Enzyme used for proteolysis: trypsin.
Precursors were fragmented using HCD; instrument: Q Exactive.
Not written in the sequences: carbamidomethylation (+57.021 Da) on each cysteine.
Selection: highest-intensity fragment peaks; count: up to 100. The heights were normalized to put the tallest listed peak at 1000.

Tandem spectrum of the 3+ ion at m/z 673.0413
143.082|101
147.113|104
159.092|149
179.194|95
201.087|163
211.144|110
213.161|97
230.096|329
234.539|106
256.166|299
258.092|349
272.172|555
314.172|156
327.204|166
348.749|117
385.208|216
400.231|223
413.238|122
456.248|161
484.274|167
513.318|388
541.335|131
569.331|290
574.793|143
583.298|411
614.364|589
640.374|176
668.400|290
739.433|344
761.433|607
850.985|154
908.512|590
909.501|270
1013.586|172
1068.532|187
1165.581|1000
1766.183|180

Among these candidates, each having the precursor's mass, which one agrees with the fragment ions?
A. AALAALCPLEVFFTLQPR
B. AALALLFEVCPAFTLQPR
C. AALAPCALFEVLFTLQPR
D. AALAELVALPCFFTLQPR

Choose D, AALAELVALPCFFTLQPR. b and y ions matched in the spectrum: 9 for A, 8 for B, 8 for C and 15 for D.

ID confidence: 0.99
Fragment assignments:
mz,ion
143.082,b2
201.087,internal AE
211.144,internal LP
213.161,internal LV
230.096,internal PC-28
256.166,b3
258.092,internal PC
272.172,y2
314.172,internal LAE
327.204,b4
385.208,internal ALAE
400.231,y3
413.238,internal AELV
456.248,b5
513.318,y4
541.335,a6
569.331,b6
583.298,y9^2
614.364,y5
668.400,b7
739.433,b8
761.433,y6
1068.532,y8
1165.581,y9